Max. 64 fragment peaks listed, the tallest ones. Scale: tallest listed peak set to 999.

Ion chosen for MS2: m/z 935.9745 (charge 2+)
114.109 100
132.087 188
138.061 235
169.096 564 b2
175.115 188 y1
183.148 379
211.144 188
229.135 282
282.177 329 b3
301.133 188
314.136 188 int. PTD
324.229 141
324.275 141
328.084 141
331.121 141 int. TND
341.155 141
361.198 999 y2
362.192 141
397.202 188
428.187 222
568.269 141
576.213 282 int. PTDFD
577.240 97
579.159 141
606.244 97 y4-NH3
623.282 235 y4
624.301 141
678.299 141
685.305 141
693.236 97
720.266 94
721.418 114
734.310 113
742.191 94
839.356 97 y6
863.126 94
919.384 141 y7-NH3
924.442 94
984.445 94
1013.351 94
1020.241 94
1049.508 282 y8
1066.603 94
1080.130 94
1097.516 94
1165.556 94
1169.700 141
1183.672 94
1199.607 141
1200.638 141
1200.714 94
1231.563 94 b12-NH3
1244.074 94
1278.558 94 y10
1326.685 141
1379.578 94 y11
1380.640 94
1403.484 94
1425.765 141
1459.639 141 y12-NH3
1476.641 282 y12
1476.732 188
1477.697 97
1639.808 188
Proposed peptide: APILPTNDLPTDFDWR
Confidence: almost certain, 99%
Modified residues: none; Formula: C86H127N21O26; Matched intensity: 40%; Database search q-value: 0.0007; Protein match: Peptidase C1A papain C-terminal domain-containing protein (COLO4_26216, A0A1R3HY69); Protein positions: 130-145

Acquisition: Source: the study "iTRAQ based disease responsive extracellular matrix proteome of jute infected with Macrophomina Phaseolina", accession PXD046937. Species of origin: Corchorus olitorius. Experimental condition: run type: fraction series; material: seedling extracellular matrix; extract: CaCl2-extracted cell wall proteins; itraq mix: uninfected control (114), Macrophomina phaseolina infected 24 h (115), 48 h (116), 96 h (117); fraction: SCX fraction 8. For digestion, trypsin was used. Spectrometer: TripleTOF 6600.